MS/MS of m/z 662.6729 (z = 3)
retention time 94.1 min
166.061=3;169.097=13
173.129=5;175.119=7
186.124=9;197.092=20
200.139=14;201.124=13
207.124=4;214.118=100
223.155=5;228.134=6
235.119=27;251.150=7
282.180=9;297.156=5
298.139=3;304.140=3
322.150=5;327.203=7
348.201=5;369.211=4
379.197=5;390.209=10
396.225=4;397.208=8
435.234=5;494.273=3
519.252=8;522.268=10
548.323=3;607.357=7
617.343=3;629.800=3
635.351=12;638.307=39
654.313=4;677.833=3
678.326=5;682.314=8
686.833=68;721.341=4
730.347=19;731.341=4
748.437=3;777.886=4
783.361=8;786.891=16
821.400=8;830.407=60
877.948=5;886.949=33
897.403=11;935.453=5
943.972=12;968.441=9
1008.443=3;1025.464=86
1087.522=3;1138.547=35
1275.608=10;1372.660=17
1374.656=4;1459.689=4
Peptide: VNISLSPHIGANTYESQR, 0.99
PTMs: none
Chemical formula: C85H136N26O29
Calculated monoisotopic mass: 1984.9967 Da
Error: +0.1 ppm
Explained intensity: 88%
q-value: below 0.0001
Protein: D-3-phosphoglycerate dehydrogenase (serA, O67741)
Protein positions: 279-296
Species: Aquifex aeolicus
Order taken from the database: S16-Q17
Annotated peaks:
- 214.118: b2
- 1025.464: y9
- 686.833: y12^2+
- 830.407: y15^2+
- 638.307: y11^2+
- 1138.547: y10
- 886.949: y16^2+
- 235.119: internal-PH
- 197.092: b2-NH3
- 730.347: y13^2+
- 1372.660: y12
- 786.891: y14^2+
- 200.139: internal-NI-CO
- 201.124: internal-IS
- 943.972: y17^2+
- 897.403: y7
- 1275.608: y11
- 390.209: y3
- 968.441: y8
- 186.124: a2
- 682.314: y5
- 397.208: b4-NH3
- 821.400: y15-H2O^2+
- 519.252: y4
- 783.361: y6
- 251.150: internal-HI
- 175.119: y1
- 327.203: b3
- 228.134: internal-NI
- 435.234: internal-LSPH
- 935.453: y17-NH3^2+
- 223.155: internal-HI-CO
- 322.150: internal-SPH
- 877.948: y16-H2O^2+
- 678.326: y12-NH3^2+
- 348.201: internal-PHI
- 173.129: internal-IS-CO
- 1459.689: y13
- 396.225: b4-H2O
- 207.124: internal-PH-CO
- 777.886: y14-H2O^2+
- 721.341: y13-H2O^2+
- 677.833: y12-H2O^2+
- 304.140: internal-SPH-H2O
- 1008.443: y9-NH3

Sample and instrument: Sample: Aquifex aeolicus. The sample: strain: VF5; material: cells; medium: SME mineral medium with thiosulfate under H2/CO2; time: late exponential phase; extract: total protein extract (5% SDS), S-Trap digestion. Peptides were generated by digestion with trypsin. Instrument and fragmentation method: Q Exactive, HCD.